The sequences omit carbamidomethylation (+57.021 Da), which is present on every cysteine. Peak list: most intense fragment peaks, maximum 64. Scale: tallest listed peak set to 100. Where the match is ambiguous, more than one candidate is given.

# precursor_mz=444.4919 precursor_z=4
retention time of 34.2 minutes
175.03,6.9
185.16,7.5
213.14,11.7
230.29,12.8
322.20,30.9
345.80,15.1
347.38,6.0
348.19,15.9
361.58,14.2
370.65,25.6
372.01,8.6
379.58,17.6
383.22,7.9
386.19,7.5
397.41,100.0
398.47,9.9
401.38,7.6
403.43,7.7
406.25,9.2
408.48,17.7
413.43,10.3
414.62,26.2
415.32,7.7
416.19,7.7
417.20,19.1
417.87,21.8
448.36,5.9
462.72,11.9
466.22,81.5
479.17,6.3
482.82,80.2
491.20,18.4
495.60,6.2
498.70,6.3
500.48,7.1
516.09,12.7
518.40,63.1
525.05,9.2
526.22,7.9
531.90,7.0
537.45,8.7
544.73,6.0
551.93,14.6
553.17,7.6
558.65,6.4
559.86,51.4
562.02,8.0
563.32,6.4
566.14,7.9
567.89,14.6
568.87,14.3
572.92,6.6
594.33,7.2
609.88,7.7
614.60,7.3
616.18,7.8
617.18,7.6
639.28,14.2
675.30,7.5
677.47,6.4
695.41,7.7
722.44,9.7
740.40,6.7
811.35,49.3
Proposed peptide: not identified
Observed mass: 1773.938 Da

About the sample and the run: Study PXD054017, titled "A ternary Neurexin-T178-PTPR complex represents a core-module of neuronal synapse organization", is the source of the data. Species in the dataset: Mus musculus and Rattus norvegicus. Recorded for this sample: material: brain membrane fraction; treatment: affinity purification with anti-RTN4R; method: Orbitrap Elite, CID top10. Protein digestion was performed with trypsin. MS2 resolution: low (0.5 m/z tolerance).